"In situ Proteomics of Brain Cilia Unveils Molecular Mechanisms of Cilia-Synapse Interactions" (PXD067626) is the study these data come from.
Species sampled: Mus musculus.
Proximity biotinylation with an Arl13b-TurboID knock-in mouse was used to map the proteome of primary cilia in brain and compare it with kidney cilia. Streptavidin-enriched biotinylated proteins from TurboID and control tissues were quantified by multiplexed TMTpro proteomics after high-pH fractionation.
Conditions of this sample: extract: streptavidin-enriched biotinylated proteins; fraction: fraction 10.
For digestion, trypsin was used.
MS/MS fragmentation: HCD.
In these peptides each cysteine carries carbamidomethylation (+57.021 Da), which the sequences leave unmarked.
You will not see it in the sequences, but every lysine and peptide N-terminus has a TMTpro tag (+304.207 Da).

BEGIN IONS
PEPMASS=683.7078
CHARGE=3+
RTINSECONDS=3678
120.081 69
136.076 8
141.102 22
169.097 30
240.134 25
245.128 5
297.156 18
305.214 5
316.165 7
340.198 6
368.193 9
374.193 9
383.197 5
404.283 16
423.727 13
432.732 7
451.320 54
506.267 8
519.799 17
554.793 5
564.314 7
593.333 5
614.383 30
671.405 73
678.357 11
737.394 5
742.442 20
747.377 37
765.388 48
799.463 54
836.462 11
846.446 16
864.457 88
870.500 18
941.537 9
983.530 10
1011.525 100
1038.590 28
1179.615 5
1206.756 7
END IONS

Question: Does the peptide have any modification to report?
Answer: None.

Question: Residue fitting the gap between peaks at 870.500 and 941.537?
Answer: The match is alanine (A): gap 71.037, residue mass 71.037.

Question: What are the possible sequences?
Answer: VCGGSVFPAAGAGYK - 0.99

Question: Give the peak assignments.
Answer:
ion	m/z
b7	1011.525
b6	864.457
y3	671.405
imm. F	120.081
y1	451.320
y5	799.463
b5	765.388
b5-H2O	747.377
PA internal	169.097
y2	614.383
y8	1038.590
PAA internal	240.134
PA-CO internal	141.102
y4	742.442
PAAG internal	297.156
y6	870.500
y8++	519.799
b1	404.283
b6-H2O	846.446
b4	678.357
a6	836.462
a7	983.530
y7	941.537
PAAGA internal	368.193
imm. Y	136.076
b2	564.314
FPA internal	316.165
intact tag	305.214
FP internal	245.128
y9++	593.333
a5	737.394
b9	1179.615

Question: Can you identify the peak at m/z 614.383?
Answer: m/z 614.383 is labelled y2, which refers to the last 2 residues (YK), charge 1+.

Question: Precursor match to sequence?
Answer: Taking 683.7076 as the calculated m/z, the error equals +0.3 ppm.